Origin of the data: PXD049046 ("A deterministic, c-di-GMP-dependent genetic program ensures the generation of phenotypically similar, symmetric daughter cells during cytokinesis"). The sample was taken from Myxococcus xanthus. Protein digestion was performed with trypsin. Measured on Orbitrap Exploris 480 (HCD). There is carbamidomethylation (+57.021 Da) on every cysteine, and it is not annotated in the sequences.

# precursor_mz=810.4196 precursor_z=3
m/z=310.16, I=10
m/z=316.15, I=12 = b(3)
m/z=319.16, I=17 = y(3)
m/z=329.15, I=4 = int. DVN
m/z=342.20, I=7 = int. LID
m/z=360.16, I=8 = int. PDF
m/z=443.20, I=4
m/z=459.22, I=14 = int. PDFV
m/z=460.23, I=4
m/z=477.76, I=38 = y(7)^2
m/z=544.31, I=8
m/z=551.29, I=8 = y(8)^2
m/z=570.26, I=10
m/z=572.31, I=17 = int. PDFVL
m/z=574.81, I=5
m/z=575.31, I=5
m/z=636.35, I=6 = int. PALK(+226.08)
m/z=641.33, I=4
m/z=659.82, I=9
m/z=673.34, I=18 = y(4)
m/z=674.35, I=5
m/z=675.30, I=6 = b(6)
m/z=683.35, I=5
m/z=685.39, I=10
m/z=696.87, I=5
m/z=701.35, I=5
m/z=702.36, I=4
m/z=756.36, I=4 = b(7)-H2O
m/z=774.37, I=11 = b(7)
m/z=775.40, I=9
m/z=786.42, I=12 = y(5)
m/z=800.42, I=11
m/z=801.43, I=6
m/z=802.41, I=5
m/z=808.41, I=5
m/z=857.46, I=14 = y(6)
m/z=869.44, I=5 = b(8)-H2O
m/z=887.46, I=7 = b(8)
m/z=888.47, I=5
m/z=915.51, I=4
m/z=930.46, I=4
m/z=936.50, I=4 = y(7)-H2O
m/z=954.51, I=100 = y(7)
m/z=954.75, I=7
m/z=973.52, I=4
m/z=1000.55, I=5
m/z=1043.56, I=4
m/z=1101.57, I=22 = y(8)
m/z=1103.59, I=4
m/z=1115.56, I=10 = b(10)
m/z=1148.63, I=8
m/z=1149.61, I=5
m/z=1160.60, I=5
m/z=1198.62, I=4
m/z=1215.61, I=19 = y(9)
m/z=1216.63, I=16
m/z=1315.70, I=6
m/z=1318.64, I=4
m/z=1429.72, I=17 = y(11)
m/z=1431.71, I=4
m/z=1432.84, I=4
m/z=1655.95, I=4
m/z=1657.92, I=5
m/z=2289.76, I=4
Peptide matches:
1. SVEPDFVLIDVNFPALK(+226.08)GDK (confidence 90%)
Mods: biotinylation on K17; Molecular formula: C112H173N25O33S; Calculated monoisotopic mass: 2428.2348 Da; Share of listed intensity explained: 62%; Bond coverage: 13 of 19; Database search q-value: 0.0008; Stretches of unproven order: S1-E3, P4-F6, G18-K20